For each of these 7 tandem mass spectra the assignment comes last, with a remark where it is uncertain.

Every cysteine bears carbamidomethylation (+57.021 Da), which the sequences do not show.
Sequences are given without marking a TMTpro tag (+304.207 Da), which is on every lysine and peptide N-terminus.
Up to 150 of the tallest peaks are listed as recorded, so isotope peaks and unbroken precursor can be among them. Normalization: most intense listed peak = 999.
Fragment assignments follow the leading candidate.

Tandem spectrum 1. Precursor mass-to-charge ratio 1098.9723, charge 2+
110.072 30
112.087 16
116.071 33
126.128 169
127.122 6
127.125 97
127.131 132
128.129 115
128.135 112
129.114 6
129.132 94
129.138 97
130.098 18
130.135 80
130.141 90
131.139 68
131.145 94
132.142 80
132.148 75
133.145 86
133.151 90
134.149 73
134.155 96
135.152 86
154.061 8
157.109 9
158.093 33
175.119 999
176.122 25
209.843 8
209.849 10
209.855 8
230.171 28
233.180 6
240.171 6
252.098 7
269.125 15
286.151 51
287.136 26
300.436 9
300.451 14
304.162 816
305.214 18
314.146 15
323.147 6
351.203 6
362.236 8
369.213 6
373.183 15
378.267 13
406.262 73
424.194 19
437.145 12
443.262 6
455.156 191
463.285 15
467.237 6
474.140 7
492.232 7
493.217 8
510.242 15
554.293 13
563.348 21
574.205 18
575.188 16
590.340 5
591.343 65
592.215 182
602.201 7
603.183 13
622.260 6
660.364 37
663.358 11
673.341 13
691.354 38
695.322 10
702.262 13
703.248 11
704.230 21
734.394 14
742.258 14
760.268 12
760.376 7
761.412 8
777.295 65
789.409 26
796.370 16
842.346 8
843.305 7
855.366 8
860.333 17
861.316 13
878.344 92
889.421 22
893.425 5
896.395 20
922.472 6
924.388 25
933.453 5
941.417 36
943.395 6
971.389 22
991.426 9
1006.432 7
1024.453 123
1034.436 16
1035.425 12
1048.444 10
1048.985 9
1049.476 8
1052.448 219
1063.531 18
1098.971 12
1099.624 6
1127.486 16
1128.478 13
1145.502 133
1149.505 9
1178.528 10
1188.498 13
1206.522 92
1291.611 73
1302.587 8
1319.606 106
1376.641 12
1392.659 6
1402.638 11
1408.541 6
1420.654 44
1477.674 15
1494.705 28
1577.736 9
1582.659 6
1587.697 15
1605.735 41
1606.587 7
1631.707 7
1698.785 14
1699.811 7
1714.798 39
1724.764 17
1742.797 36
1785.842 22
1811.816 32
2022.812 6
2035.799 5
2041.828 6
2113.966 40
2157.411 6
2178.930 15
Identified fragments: no ion series assigned
Interpretation: no peptide assigned

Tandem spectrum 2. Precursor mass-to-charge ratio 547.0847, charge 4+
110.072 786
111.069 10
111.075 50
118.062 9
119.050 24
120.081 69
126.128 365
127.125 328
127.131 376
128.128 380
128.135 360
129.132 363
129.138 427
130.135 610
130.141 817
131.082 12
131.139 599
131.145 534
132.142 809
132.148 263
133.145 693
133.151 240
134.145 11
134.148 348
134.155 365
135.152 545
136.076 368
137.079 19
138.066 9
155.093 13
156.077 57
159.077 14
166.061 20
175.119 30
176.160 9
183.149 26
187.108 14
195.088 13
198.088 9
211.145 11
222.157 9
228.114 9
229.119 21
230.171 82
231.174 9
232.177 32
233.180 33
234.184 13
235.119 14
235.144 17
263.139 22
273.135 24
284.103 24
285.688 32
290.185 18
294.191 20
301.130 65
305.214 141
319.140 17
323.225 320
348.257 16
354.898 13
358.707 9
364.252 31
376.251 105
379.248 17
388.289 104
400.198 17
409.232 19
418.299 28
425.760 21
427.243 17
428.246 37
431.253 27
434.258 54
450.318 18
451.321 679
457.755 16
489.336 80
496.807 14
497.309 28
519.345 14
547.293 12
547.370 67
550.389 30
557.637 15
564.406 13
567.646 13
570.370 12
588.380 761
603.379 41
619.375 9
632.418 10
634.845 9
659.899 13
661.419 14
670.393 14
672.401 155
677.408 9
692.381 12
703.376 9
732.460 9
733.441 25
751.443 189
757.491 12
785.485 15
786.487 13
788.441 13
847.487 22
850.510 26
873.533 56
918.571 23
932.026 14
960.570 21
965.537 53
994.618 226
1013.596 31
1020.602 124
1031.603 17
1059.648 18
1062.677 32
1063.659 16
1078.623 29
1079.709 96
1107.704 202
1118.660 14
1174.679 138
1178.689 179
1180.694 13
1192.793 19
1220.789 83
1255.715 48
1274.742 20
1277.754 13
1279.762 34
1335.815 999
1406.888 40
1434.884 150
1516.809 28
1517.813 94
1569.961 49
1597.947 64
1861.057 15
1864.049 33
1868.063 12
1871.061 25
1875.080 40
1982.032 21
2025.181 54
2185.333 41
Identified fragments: no ion series assigned
Interpretation: no confident match

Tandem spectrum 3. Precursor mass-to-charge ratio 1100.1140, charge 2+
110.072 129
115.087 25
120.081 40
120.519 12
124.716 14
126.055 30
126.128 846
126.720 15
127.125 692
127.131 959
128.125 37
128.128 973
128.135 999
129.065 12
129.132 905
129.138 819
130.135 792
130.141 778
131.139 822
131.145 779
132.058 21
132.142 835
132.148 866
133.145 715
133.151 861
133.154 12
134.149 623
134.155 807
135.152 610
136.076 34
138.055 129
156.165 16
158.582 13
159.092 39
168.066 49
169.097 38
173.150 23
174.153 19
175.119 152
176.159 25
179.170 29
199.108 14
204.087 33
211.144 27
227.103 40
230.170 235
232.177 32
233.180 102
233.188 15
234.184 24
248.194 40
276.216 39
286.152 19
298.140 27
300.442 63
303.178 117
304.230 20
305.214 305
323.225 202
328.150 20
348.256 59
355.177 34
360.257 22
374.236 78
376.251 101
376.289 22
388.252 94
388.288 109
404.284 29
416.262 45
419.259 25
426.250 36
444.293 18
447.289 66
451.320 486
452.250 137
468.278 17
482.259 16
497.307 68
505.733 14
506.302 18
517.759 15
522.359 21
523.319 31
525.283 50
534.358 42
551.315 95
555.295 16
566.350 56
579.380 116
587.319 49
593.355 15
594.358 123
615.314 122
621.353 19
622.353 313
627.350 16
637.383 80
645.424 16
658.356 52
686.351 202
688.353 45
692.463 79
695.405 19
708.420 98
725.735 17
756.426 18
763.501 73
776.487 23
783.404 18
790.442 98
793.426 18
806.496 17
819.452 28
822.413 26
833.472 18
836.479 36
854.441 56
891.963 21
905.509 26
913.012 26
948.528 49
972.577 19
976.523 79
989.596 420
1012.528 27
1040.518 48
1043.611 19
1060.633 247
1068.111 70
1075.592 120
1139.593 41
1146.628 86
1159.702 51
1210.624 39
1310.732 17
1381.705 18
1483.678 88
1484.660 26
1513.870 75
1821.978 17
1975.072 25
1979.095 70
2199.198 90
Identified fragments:
- 451.320: y1 +K
- 579.380: y2 +Q
- 692.463: y3 +L
- 763.501: y4 +A
- 989.596: y6 +PE
- 1060.633: y7 +A
- 1159.702: y8 +V
- 1513.870: y11 +PAW
- 452.250: b1 +M[+15.9949]
- 615.314: b2 +Y
- 686.351: b3 +A
- 783.404: b4 +P
- 854.441: b5 +A
- 1040.518: b6 +W
- 1139.593: b7 +V
- 1210.624: b8 +A
- 972.577: y6-NH3
- 1043.611: y7-NH3
- 551.315: b2-CH4SO
- 622.353: b3-CH4SO
- 790.442: b5-CH4SO
- 976.523: b6-CH4SO
- 1075.592: b7-CH4SO
- 1146.628: b8-CH4SO
- 587.319: a2
- 658.356: a3
- 1012.528: a6
- 1068.111: precursor-CH4SO++
- 298.140: int. APE
- 355.177: int. PAW
- 525.283: int. PAWVA
- 136.076: immonium Y
- 159.092: immonium W
- 305.214: whole tag
- 126.128: reporter
- 127.125: reporter
- 127.131: reporter
- 128.125: reporter
- 128.128: reporter
- 128.135: reporter
- 129.132: reporter
- 129.138: reporter
- 130.135: reporter
- 130.141: reporter
- 131.139: reporter
- 131.145: reporter
- 132.142: reporter
- 132.148: reporter
- 133.145: reporter
- 133.151: reporter
- 133.154: reporter
- 134.149: reporter
- 134.155: reporter
- 135.152: reporter
Interpretation: M[+15.9949]YAPAWVAPEALQK (very high)
Calculated monoisotopic mass: 2198.2055 Da
Residues whose order the peaks leave open: P9-E10

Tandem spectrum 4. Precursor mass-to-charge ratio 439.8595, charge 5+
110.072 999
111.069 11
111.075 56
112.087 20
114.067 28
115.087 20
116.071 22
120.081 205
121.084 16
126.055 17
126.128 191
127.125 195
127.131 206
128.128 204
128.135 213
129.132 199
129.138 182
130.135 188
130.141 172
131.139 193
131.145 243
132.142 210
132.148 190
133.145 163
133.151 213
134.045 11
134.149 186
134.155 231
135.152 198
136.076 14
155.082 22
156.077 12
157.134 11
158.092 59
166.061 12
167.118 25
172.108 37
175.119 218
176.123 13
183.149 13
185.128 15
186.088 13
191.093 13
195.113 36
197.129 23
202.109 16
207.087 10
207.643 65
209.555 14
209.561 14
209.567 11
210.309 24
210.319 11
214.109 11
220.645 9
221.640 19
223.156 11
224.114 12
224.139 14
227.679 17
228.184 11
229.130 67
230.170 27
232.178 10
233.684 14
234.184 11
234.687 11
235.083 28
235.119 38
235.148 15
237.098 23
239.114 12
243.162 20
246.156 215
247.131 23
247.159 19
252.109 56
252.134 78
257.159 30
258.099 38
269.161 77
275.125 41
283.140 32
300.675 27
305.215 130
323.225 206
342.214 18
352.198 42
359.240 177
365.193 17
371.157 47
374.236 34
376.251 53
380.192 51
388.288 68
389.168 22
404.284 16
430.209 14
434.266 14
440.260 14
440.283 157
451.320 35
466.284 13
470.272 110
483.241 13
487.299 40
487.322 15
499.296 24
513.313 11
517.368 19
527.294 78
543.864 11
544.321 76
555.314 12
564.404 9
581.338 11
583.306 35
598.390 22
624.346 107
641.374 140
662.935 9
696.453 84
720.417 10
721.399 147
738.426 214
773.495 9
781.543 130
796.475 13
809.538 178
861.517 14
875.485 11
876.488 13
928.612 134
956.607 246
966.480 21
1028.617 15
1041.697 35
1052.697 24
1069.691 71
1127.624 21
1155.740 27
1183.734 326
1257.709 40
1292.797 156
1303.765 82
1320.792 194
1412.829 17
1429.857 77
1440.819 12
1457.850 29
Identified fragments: no ion series assigned
Interpretation: no confident match

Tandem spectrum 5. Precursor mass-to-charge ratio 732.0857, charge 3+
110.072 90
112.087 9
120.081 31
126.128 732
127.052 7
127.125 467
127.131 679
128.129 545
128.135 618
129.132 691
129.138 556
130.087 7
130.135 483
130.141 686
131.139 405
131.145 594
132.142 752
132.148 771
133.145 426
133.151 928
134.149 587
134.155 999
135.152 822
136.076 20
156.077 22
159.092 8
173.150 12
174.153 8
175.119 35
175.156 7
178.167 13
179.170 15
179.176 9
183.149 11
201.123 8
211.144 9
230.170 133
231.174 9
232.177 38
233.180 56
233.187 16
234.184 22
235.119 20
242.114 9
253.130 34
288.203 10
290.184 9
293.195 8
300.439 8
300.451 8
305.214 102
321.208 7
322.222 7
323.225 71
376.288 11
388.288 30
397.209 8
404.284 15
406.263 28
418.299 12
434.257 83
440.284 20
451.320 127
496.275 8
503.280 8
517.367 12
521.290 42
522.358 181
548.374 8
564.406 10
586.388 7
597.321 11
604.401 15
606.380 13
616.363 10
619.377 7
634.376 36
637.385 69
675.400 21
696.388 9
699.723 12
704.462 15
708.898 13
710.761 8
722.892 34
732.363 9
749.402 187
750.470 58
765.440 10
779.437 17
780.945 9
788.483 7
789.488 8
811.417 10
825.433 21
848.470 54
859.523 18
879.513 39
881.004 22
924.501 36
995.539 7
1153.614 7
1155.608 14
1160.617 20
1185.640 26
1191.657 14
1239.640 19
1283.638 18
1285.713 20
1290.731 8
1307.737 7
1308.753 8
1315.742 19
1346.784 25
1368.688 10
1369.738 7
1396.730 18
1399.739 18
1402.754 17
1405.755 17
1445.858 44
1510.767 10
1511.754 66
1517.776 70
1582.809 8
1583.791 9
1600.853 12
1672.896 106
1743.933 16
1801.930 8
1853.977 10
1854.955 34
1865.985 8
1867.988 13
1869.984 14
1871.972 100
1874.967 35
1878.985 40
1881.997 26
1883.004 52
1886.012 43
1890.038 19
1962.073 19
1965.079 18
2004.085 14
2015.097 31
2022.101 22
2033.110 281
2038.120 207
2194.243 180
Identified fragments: no ion series assigned
Interpretation: not identified

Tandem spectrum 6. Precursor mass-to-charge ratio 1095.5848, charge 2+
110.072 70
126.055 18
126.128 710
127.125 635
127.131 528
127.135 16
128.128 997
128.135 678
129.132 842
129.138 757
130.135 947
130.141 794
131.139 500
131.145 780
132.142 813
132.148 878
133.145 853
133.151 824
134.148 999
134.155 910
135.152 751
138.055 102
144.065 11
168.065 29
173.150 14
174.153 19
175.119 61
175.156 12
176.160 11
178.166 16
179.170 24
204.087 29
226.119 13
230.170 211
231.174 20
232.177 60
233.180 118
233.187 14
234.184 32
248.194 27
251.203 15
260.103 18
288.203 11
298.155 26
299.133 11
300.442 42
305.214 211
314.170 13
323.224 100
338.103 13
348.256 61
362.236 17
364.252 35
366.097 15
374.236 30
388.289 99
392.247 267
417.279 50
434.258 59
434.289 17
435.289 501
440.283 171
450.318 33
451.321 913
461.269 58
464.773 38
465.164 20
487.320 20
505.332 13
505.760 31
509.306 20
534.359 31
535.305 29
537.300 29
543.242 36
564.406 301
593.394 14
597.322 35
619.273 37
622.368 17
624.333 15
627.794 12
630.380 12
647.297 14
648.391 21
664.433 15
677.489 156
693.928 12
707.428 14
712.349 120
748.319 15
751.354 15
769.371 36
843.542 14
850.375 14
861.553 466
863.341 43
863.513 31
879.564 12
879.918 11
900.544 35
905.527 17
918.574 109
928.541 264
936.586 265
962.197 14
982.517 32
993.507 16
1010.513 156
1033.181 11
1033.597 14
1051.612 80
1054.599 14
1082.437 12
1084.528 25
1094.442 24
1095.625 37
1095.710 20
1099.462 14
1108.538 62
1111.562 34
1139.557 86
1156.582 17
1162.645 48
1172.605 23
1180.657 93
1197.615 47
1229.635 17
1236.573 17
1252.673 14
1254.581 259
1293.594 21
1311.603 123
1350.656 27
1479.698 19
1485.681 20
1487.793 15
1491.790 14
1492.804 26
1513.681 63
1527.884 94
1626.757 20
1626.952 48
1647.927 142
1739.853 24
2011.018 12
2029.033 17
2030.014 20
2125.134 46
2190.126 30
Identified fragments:
- 451.321: y1 +K
- 564.406: y2 +I
- 677.489: y3 +I
- 936.586: y6 +DGS
- 1051.612: y7 +D
- 392.247: b1 +S
- 1513.681: b11
- 1626.757: b12 +I
- 1739.853: b13 +I
- 434.289: y1-NH3
- 918.574: y6-H2O
- 1033.597: y7-H2O
- 537.300: b2-H2O
- 364.252: a1
- 110.072: immonium H
- 305.214: whole tag
- 126.128: reporter
- 127.125: reporter
- 127.131: reporter
- 127.135: reporter
- 128.128: reporter
- 128.135: reporter
- 129.132: reporter
- 129.138: reporter
- 130.135: reporter
- 130.141: reporter
- 131.139: reporter
- 131.145: reporter
- 132.142: reporter
- 132.148: reporter
- 133.145: reporter
- 133.151: reporter
- 134.148: reporter
- 134.155: reporter
- 135.152: reporter
Interpretation: SYGYHINDDGSIIK (low)

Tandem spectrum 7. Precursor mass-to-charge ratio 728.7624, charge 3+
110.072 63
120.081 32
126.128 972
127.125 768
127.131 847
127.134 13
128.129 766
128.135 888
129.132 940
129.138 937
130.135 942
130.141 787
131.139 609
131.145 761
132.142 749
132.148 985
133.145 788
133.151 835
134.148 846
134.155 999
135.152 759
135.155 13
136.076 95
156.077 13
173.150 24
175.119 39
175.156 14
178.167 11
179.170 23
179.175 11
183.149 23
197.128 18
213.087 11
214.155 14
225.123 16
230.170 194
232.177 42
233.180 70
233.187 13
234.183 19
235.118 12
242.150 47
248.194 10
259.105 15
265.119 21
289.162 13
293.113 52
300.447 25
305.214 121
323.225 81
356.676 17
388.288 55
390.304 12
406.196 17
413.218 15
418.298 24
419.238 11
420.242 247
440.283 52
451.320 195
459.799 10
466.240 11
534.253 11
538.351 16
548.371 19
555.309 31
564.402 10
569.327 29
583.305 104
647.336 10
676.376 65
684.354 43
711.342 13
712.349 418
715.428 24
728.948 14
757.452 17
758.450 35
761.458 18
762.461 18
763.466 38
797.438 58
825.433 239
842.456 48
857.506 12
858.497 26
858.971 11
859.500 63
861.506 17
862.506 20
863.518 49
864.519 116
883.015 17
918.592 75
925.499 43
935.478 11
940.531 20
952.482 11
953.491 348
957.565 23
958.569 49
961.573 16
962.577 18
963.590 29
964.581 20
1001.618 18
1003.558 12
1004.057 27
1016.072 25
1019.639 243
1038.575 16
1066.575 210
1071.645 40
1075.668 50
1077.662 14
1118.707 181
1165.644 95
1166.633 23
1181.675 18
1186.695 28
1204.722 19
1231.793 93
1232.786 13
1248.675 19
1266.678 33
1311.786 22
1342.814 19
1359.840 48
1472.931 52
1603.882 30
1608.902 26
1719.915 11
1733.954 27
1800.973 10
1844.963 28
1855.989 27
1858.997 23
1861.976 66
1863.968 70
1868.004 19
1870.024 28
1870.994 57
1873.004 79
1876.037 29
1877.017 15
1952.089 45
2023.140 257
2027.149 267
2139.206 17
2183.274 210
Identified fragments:
- 451.320: y1 +K
- 1359.840: y6
- 1472.931: y7 +I
- 583.305: b2 +YD
- 712.349: b3 +E
- 825.433: b4 +I
- 1733.954: b9
- 1342.814: y6-NH3
- 858.971: b9-NH3++
- 440.283: a1
- 555.309: a2
- 684.354: a3
- 797.438: a4
- 120.081: immonium F
- 136.076: immonium Y
- 305.214: whole tag
- 126.128: reporter
- 127.125: reporter
- 127.131: reporter
- 127.134: reporter
- 128.129: reporter
- 128.135: reporter
- 129.132: reporter
- 129.138: reporter
- 130.135: reporter
- 130.141: reporter
- 131.139: reporter
- 131.145: reporter
- 132.142: reporter
- 132.148: reporter
- 133.145: reporter
- 133.151: reporter
- 134.148: reporter
- 134.155: reporter
- 135.152: reporter
- 135.155: reporter
Interpretation: YDEIFLKTDK (very low)

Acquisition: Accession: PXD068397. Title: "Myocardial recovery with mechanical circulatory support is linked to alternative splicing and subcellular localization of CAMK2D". Organism of origin: Homo sapiens. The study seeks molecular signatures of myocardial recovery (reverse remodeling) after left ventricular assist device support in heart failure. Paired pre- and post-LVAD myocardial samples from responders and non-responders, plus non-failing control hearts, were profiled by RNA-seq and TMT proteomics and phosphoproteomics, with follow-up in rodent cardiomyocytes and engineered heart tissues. Proteolytic enzyme: trypsin. These spectra were measured on Q Exactive HF-X. Processing: isotope clusters collapsed and converted to charge 1; other peaks left as measured.